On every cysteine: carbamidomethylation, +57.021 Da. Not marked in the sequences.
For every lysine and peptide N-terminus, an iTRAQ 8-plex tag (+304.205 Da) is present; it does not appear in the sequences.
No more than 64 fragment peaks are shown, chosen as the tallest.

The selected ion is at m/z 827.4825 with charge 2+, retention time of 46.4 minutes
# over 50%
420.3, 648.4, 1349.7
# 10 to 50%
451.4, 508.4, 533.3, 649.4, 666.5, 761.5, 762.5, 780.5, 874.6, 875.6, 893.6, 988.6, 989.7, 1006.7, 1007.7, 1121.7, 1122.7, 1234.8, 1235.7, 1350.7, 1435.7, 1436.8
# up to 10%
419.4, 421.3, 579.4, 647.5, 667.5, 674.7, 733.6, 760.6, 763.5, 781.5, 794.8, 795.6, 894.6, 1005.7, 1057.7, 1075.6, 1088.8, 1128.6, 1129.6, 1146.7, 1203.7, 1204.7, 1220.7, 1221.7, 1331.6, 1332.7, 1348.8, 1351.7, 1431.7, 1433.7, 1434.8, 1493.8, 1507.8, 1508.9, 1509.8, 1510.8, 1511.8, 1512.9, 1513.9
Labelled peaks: 451.4 = y1; 508.4 = y2; 579.4 = y3; 666.5 = y4; 780.5 = y5; 893.6 = y6; 1006.7 = y7; 1121.7 = y8; 1234.8 = y9; 420.3 = b1; 533.3 = b2; 648.4 = b3; 761.5 = b4; 874.6 = b5; 988.6 = b6; 1075.6 = b7; 1146.7 = b8; 1203.7 = b9; 1057.7 = b7-18; 1128.6 = b8-18; 733.6 = a4; 421.3 = b1 M+1; 667.5 = y4 M+1; 781.5 = y5 M+1; 894.6 = y6 M+1; 1007.7 = y7 M+1; 1122.7 = y8 M+1; 1204.7 = b9 M+1; 1235.7 = y9 M+1
Interpretation: DIDILNSAGK
Probability: 99%
PTMs: only the fixed ones; Molecular formula: C58[13C]14H124N18[15N]2O23; Calculated monoisotopic mass: 1652.9559 Da; Precursor mass error: -3.3 ppm; Explained intensity: 64%; Bonds covered: 9 of 9; Neutral mass: 1652.950 Da

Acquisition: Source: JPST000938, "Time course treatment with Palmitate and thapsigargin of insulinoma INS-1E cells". The specimen is from Rattus rattus. Experimental condition: material: INS-1E insulinoma cells; strain: INS-1E. The proteins were cleaved with trypsin. Recorded with CID fragmentation (instrument: LTQ Orbitrap Velos). Expect fragment mass errors of up to 0.5 m/z.